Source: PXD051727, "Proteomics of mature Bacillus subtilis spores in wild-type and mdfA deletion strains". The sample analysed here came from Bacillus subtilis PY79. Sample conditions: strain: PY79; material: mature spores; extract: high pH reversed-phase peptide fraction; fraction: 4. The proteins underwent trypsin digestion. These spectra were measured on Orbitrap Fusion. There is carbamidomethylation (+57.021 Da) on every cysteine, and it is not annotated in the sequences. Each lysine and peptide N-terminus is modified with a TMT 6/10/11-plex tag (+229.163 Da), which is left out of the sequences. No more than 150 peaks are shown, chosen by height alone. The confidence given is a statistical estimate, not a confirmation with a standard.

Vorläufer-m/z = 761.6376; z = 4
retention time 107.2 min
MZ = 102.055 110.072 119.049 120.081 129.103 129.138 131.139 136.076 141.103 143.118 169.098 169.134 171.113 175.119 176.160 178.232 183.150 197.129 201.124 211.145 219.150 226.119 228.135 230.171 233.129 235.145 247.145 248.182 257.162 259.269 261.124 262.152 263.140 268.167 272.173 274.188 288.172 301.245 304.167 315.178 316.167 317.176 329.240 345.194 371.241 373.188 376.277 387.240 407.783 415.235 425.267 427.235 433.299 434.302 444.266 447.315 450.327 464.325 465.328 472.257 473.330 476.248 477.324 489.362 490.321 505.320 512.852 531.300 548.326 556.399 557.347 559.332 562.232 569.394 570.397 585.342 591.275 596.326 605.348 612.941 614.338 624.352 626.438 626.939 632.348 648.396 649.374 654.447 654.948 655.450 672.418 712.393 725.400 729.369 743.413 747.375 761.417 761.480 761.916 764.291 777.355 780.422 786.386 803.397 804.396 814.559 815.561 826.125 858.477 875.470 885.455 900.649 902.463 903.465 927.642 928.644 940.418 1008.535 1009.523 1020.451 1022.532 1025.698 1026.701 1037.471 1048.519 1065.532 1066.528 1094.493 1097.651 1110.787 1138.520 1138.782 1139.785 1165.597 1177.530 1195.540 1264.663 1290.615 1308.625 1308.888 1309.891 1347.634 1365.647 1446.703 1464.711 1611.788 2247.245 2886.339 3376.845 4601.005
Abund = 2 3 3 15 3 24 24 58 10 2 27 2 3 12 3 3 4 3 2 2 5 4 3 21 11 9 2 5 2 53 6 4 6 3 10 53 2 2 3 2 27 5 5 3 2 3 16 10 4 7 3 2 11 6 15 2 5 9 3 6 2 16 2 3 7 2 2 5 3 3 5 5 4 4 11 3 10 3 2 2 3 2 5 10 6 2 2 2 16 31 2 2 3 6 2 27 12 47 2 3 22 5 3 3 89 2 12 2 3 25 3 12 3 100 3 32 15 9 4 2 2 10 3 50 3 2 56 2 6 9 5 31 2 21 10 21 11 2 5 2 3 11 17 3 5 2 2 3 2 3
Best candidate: VDSTDGVYVVPAFVGLGTPYWDSDVR
Confidence: 0.99
Alternatives: -
Modified residues: only the fixed ones
Monoisotopic mass: 3042.5178 Da
Explained intensity: 62%
Bond coverage: 23 of 25
Order taken from the database: P11-A12, S23-D24
Ions assigned:
175.119,y1
274.188,y2
476.248,y4
591.275,y5
777.355,y6
940.418,y7
1037.471,y8
1138.520,y9
1195.540,y10
1308.625,y11
1365.647,y12
1464.711,y13
1611.788,y14
329.240,b1
444.266,b2
531.300,b3
632.348,b4
747.375,b5
804.396,b6
903.465,b7
1066.528,b8
1165.597,b9
1264.663,b10
257.162,y2-NH3
1020.451,y8-NH3
1177.530,y10-H2O
1290.615,y11-H2O
1347.634,y12-H2O
1446.703,y13-H2O
614.338,b4-H2O
729.369,b5-H2O
786.386,b6-H2O
885.455,b7-H2O
1048.519,b8-H2O
301.245,a1
875.470,a7
141.103,PA-CO internal
143.118,GL-CO internal
169.098,PA internal
169.134,VP-CO internal
171.113,GL internal
197.129,VP internal
219.150,FV-CO internal
228.135,GLG internal
233.129,PY-CO internal
235.145,VY-CO internal
247.145,FV internal
261.124,PY internal
263.140,VY internal
268.167,VPA internal
304.167,FVG internal
316.167,PAF internal
415.235,VPAF internal
472.257,PAFVG internal
562.232,PYWD internal
585.342,PAFVGL internal
764.291,PYWDSD internal
120.081,immonium F
136.076,immonium Y
230.171,cleaved tag
129.138,reporter
131.139,reporter